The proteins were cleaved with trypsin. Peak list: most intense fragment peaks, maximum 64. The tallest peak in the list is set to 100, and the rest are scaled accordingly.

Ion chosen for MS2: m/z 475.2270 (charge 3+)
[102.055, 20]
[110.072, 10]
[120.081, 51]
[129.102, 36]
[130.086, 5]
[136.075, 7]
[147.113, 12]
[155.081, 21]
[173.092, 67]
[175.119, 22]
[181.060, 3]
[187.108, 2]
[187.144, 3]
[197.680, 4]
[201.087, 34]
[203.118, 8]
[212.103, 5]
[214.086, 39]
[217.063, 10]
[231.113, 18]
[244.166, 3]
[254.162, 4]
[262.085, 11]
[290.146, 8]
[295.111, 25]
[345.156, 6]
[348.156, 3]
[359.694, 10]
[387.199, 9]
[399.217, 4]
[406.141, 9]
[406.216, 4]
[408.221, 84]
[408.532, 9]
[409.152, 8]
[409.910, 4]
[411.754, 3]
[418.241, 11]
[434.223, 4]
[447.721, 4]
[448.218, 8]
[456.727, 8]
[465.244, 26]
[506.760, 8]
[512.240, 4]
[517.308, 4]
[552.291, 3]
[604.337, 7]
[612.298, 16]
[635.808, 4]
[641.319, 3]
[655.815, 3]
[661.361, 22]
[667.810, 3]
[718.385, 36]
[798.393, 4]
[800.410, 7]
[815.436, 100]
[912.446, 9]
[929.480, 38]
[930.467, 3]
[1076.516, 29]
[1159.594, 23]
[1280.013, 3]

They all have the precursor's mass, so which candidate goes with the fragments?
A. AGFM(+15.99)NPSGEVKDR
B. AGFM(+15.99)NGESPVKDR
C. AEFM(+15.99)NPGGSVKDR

C, namely AEFM(+15.99)NPGGSVKDR.

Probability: 99%
Identified fragments: 102.06 Imm-E, 120.08 Imm-F, 155.08 internal PG, 173.09 a2, 175.12 y1, 187.11 internal SV, 201.09 b2, 212.10 internal NP, 262.09 internal M(+15.99)N, 290.15 y2, 295.11 internal FM(+15.99), 348.16 b3, 359.69 y7++, 399.22 y8-H2O++, 408.22 y8++, 408.53 y11+++, 409.15 internal FM(+15.99)N, 418.24 y3, 456.73 y9-NH3++, 465.24 y9++, 517.31 y4, 604.34 y5, 612.30 y11++, 661.36 y6, 667.81 y12-H2O++, 718.39 y7, 815.44 y8, 912.45 y9-NH3, 929.48 y9, 1076.52 y10